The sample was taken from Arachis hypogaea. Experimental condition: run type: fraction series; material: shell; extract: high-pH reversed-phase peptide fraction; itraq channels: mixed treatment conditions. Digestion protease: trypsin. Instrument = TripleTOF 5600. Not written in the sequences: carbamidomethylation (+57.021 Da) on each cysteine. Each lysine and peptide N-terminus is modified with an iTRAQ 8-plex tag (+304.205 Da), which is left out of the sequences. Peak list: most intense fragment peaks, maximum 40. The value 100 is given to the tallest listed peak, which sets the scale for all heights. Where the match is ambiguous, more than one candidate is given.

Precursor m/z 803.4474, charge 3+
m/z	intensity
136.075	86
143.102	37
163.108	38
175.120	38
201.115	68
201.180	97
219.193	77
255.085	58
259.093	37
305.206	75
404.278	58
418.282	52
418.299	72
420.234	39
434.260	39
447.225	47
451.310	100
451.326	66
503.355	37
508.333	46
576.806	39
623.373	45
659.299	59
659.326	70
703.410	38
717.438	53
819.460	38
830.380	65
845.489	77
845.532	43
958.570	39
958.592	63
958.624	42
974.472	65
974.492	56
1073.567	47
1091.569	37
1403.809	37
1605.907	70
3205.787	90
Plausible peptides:
1. VVITNLEANSVIEVDGK (tentative, 60%)
Labelled peaks:
136.075	86	n/a
143.102	37	n/a
163.108	38	n/a
175.120	38	n/a
201.115	68	n/a
201.180	97	n/a
219.193	77	n/a
255.085	58	n/a
259.093	37	n/a
305.206	75	n/a
404.278	58	b1+
418.282	52	n/a
418.299	72	n/a
420.234	39	n/a
434.260	39	n/a
447.225	47	n/a
451.310	100	y1+
451.326	66	n/a
503.355	37	b2+
508.333	46	y2+
576.806	39	n/a
623.373	45	y3+
659.299	59	n/a
659.326	70	n/a
703.410	38	n/a
717.438	53	n/a
819.460	38	n/a
830.380	65	n/a
845.489	77	n/a
845.532	43	n/a
958.570	39	n/a
958.592	63	n/a
958.624	42	n/a
974.472	65	n/a
974.492	56	n/a
1073.567	47	n/a
1091.569	37	n/a
1403.809	37	n/a
1605.907	70	n/a
3205.787	90	n/a